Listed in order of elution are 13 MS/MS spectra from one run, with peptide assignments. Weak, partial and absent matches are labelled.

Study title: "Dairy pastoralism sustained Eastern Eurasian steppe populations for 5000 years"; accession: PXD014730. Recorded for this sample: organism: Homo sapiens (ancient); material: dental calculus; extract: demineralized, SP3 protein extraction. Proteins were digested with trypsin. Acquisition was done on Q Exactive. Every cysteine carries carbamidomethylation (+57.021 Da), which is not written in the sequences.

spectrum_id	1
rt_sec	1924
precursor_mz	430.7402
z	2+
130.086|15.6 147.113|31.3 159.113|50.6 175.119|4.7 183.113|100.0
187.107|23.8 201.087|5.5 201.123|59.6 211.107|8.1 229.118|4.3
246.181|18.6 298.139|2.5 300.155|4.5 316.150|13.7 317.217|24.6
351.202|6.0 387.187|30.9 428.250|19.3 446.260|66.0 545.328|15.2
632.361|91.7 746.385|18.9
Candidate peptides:
#1 EVSVEAVK (probable)
Neutral mass: 859.466 Da
Matched peaks: 632.361: y6; 446.260: y4; 201.123: a2; 159.113: internal-VS-CO; 147.113: y1; 387.187: internal-SVEA; 317.217: y3; 187.107: internal-VS; 428.250: y4-H2O; 246.181: y2; 130.086: y1-NH3; 545.328: y5; 316.150: b3; 211.107: b2-H2O; 201.087: internal-EA; 300.155: internal-VEA; 229.118: b2; 298.139: b3-H2O

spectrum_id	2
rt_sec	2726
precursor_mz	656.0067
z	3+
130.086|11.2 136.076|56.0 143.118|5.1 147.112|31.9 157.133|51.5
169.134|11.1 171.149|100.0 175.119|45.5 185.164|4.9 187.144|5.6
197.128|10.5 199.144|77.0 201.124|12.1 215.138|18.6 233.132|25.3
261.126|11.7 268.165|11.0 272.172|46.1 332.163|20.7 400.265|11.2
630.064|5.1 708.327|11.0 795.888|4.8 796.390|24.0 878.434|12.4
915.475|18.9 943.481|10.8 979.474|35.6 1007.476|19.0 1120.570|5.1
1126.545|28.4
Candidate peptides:
#1 VVITATNM[Oxidation]LETM[Oxidation]TEKPR (probable)
Neutral mass: 1964.998 Da
Matched peaks: 171.149: a2; 199.144: b2; 272.172: y2; 175.119: y1; 233.132: internal-M[Oxidation]L-CO; 1007.476: y8; 215.138: internal-IT; 878.434: y7; 261.126: internal-M[Oxidation]L; 400.265: y3; 943.481: y8-CH4SO; 197.128: internal-IT-H2O; 187.144: internal-IT-CO; 1120.570: y9

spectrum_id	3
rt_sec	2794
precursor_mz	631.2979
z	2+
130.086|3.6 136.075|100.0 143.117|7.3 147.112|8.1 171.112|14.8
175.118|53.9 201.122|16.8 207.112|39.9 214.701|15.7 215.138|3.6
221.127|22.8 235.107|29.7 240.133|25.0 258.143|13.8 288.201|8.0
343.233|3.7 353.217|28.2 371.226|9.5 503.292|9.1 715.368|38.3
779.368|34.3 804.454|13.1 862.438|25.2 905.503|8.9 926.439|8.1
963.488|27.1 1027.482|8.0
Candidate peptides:
#1 YATFM[Oxidation]ETNLR (probable)
Neutral mass: 1260.581 Da
Matched peaks: 136.075: immonium Y; 175.118: y1; 207.112: a2; 715.368: y6-CH4SO; 779.368: y6; 235.107: b2; 963.488: y8-CH4SO; 862.438: y7-CH4SO; 503.292: y4; 926.439: y7; 288.201: y2; 1027.482: y8

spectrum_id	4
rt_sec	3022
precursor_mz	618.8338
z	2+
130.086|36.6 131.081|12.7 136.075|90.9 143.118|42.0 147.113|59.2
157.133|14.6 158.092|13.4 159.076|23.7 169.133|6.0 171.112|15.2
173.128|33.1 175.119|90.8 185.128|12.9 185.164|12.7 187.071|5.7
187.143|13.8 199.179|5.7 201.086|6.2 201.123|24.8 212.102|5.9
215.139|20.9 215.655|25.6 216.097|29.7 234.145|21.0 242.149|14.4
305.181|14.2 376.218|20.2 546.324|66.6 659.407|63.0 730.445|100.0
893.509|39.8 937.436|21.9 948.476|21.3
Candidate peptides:
#1 GATNYAIGLAASK (secure)
Neutral mass: 1235.653 Da
Matched peaks: 730.445: y8; 136.075: immonium Y; 546.324: y6; 659.407: y7; 147.113: y1; 143.118: internal-IG-CO; 893.509: y9; 130.086: y1-NH3; 216.097: internal-TN; 159.076: internal-AS; 234.145: y2; 376.218: y4; 171.112: internal-IG; 157.133: internal-AI-CO; 242.149: internal-AIG; 305.181: y3; 185.128: internal-AI; 131.081: internal-AS-CO; 212.102: b3-H2O

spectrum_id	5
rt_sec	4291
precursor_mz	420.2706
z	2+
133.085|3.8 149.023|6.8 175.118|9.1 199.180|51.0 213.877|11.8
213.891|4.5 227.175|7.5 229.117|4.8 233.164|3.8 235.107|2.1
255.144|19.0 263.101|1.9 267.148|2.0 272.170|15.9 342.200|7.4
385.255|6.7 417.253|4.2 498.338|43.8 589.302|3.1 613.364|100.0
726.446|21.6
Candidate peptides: unidentified
Neutral mass: 838.527 Da

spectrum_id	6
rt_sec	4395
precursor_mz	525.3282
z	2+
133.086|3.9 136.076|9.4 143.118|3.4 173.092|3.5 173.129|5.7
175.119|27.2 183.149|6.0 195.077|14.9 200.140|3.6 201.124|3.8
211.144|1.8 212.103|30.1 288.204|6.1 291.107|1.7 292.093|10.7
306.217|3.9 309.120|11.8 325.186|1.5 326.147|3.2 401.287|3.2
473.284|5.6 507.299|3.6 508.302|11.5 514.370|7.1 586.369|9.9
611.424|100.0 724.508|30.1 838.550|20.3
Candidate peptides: none found
Neutral mass: 1048.642 Da

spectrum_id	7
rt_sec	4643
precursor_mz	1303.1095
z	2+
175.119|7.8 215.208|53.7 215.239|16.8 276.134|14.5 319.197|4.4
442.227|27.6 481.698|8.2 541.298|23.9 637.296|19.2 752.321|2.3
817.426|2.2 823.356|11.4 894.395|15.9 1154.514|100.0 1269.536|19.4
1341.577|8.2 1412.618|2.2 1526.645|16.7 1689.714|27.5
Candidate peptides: unassigned
Neutral mass: 2604.204 Da

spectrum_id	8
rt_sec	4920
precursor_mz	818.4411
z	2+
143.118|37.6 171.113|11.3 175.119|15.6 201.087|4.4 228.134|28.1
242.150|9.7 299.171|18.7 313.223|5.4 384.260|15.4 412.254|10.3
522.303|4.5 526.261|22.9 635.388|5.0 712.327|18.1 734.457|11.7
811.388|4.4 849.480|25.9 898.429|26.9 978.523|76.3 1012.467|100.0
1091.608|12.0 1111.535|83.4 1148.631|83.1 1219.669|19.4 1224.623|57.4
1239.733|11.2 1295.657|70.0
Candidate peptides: not identified
Neutral mass: 1634.868 Da

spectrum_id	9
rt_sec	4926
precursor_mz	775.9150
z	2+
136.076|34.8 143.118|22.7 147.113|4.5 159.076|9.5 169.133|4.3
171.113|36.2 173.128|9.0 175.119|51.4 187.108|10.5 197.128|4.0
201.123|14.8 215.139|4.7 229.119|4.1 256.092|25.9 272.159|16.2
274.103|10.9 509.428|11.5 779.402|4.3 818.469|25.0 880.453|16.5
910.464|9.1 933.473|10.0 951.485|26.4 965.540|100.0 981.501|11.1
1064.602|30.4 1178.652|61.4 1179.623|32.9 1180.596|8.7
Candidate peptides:
#1 GTDVNVFNTILTTR (secure)
Neutral mass: 1549.815 Da
Matched peaks: 965.540: y8; 1178.652: y10; 175.119: y1; 1064.602: y9; 256.092: b3-H2O; 818.469: y7; 274.103: b3; 159.076: b2; 215.139: internal-TI; 197.128: internal-TI-H2O

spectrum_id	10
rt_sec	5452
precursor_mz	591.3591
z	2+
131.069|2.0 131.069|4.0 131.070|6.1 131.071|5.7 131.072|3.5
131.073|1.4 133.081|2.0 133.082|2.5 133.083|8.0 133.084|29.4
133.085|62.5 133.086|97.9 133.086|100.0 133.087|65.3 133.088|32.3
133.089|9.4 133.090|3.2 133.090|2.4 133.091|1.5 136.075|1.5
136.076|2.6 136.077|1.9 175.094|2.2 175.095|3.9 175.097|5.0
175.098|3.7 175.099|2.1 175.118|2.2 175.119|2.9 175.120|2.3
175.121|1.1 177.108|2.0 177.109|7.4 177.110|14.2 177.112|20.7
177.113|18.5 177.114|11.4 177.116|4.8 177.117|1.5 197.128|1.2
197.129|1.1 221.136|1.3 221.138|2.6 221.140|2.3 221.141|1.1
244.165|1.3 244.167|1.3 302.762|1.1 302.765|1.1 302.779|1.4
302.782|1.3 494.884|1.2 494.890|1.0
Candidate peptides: unidentified
Neutral mass: 1180.704 Da

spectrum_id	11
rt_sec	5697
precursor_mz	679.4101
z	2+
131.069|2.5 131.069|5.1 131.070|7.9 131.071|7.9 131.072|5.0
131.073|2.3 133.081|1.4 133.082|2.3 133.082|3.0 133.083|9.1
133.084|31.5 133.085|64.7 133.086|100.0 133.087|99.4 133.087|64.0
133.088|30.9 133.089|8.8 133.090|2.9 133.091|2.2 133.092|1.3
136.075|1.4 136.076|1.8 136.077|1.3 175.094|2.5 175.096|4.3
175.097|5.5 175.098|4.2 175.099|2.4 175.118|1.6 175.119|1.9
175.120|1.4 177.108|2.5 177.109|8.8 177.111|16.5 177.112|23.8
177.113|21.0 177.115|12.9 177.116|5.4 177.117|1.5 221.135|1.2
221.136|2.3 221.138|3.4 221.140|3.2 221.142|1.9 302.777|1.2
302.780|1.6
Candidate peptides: unassigned
Neutral mass: 1356.806 Da

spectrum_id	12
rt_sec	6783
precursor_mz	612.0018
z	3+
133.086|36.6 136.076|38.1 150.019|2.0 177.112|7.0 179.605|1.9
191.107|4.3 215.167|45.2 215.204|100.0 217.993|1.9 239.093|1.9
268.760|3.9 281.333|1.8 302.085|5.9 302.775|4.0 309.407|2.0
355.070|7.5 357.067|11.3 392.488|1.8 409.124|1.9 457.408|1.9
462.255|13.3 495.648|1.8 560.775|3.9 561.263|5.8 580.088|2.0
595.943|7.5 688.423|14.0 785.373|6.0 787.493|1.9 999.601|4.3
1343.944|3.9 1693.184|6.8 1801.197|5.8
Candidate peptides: unidentified
Neutral mass: 1832.984 Da

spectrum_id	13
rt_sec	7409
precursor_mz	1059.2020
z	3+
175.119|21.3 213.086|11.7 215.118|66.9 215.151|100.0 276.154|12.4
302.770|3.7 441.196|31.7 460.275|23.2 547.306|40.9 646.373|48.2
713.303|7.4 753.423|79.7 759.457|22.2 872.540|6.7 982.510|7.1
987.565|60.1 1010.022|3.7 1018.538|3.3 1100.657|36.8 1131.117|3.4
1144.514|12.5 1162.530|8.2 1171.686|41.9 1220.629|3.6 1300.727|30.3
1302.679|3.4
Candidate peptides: unidentified
Neutral mass: 3174.584 Da